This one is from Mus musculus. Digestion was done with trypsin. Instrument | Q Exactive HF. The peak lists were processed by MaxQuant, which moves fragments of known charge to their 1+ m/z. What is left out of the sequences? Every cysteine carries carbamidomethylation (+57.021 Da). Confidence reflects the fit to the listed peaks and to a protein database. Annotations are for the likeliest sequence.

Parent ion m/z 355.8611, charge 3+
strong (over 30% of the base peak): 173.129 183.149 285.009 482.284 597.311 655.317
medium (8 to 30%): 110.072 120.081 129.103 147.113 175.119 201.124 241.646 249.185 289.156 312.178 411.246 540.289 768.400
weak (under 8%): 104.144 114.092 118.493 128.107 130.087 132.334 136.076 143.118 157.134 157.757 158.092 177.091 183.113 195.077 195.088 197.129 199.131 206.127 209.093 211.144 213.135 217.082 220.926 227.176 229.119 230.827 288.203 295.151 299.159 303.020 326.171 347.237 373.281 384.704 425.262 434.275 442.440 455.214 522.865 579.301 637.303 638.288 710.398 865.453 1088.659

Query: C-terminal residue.
The residue is arginine (R).

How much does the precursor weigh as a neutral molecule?
First m/z − 1.00728, then × 3: 1064.561 Da.

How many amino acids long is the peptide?
9 residues long.

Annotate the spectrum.
175.12 → y1
312.18 → y2
411.25 → y3
206.13 → y3++
540.29 → y4
768.40 → y6
384.70 → y6++
865.45 → y7
289.16 → y7+++
201.12 → b2
158.09 → y1-NH3
295.15 → y2-NH3
637.30 → y5-H2O
638.29 → y5-NH3
183.11 → b2-H2O
173.13 → a2
183.15 → int. LP-CO
211.14 → int. LP
229.12 → int. ID
326.17 → int. PID
455.21 → int. PIDE
110.07 → immonium H

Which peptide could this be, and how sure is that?
SLPIDEVHR
ID confidence: firm